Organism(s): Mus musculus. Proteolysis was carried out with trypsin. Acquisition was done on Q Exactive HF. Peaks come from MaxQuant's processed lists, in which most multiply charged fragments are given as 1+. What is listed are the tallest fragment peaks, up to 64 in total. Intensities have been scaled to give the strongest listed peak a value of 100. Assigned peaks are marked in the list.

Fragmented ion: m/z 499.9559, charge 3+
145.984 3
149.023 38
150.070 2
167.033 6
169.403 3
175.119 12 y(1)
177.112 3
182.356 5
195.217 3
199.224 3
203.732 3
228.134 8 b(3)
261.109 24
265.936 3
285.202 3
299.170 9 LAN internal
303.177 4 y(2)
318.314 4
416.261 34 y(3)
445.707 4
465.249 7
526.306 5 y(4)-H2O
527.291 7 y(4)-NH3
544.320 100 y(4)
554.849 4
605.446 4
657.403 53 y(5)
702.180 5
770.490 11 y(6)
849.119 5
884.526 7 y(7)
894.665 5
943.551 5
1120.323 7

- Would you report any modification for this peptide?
  No.

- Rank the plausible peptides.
  AGVMALANLLQIQR 99%